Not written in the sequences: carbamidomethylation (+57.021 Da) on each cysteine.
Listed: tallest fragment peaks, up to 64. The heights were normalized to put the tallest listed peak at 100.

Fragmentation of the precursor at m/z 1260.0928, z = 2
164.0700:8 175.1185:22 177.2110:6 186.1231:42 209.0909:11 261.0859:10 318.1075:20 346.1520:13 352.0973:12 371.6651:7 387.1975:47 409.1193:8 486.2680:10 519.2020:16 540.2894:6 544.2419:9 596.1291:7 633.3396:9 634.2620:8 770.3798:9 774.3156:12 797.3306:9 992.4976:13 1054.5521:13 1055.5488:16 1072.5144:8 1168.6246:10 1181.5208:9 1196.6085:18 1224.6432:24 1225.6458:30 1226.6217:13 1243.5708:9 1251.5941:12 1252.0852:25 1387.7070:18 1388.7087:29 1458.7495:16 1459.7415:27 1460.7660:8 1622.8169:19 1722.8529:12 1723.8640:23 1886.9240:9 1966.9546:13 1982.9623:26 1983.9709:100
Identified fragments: 175.1185 is y1+ | 387.1975 is y3+ | 486.2680 is y4+ | 633.3396 is y5+ | 770.3798 is y6+ | 1054.5521 is y9+ | 1224.6432 is y11+ | 1387.7070 is y12+ | 1458.7495 is y13+ | 1722.8529 is y15+ | 1982.9623 is y17+ | 352.0973 is b2+ | 409.1193 is b3+ | 634.2620 is b5+ | 797.3306 is b6+ | 519.2020 is b4-H2O+ | 164.0700 is a1+ | 1251.5941 is precursor-NH3++ | 346.1520 is int(CGK) | 1055.5488 is y9+ isotope | 1225.6458 is y11+ isotope | 1252.0852 is precursor-NH3++ isotope | 1388.7087 is y12+ isotope | 1459.7415 is y13+ isotope | 1723.8640 is y15+ isotope
Proposed peptide: (fo)-YCGKPYTYAYGLGLNHFVPDR (strong, 85%)
Modified residues: formylation on the N-terminus
Molecular formula: C117H163N29O32S
Monoisotopic mass: 2518.1740 Da
Precursor mass error: -1.2 ppm
Matched intensity: 55%
Bonds covered: 14 of 20
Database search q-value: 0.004
From protein: Retinoid isomerohydrolase (RPE65, Q16518)
Precursor neutral mass: 2518.171 Da

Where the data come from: The sample was taken from Homo sapiens. Sample details: material: retinal pigment epithelium, organelle-enriched fraction; clinical group: early AMD (Minnesota Grading System stage 2). Enzyme used for proteolysis: trypsin. The data come from Orbitrap Fusion Lumos.